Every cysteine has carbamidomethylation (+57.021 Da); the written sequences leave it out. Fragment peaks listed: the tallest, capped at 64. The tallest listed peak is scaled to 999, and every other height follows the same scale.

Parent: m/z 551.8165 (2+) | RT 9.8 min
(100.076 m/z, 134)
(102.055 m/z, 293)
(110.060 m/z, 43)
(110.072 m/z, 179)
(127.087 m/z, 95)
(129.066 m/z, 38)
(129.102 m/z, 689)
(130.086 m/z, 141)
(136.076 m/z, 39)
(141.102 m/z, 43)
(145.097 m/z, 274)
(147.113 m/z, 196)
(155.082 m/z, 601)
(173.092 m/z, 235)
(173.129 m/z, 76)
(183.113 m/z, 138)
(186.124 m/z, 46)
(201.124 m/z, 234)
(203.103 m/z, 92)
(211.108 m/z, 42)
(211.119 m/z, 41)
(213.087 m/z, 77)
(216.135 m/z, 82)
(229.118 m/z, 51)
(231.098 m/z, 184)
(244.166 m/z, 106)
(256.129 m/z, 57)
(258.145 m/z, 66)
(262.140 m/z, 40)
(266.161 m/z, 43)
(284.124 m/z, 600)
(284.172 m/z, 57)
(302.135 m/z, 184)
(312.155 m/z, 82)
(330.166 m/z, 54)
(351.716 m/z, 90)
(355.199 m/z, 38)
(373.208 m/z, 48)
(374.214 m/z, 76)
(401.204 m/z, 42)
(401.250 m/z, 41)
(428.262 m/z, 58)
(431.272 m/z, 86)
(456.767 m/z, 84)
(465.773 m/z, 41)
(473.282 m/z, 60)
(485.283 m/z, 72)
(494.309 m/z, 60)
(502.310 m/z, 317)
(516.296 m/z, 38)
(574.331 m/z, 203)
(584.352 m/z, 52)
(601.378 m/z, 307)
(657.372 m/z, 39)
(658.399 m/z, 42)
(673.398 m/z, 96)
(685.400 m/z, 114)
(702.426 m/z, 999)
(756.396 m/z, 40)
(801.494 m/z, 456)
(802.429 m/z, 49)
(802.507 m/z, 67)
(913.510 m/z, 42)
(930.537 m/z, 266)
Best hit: ATEVTVARQK - very strong, 99%
Theoretical neutral mass: 1101.6142 Da | Precursor error: +3.8 ppm | Share of listed intensity explained: 80% | Source protein: Microtubule-actin cross-linking factor 1, isoforms 1/2/3/4 (Macf1, Q9QXZ0) | Location: 4523-4532 | Neutral mass: 1101.618 Da
Annotation:
* 702.426 = y6
* 129.102 = y1-H2O
* 155.082 = b2-H2O
* 284.124 = b3-H2O
* 801.494 = y7
* 502.310 = y4
* 601.378 = y5
* 102.055 = immonium E
* 145.097 = a2
* 930.537 = y8
* 173.092 = b2
* 201.124 = int. VT
* 147.113 = y1
* 231.098 = int. TE
* 302.135 = b3
* 130.086 = y1-NH3
* 183.113 = int. VT-H2O
* 685.400 = y6-NH3
* 203.103 = int. TE-CO
* 351.716 = y6²⁺
* 431.272 = y3
* 456.767 = y8-H2O²⁺
* 312.155 = int. TEV-H2O
* 213.087 = int. TE-H2O
* 173.129 = int. VT-CO
* 485.283 = y4-NH3
* 258.145 = y2-NH3
* 428.262 = int. TVAR
* 330.166 = int. TEV
* 584.352 = y5-NH3
* 229.118 = int. EV
* 373.208 = a4
* 401.204 = b4
* 211.108 = int. EV-H2O
* 913.510 = y8-NH3
* 401.250 = y7²⁺
* 465.773 = y8²⁺
* 516.296 = y9²⁺

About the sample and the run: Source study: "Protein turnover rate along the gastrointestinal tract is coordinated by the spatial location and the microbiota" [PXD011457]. Sample species: Mus musculus. Experimental condition: fraction: SAX fraction pH 11. The enzyme used for digestion was trypsin. Acquired with HCD fragmentation.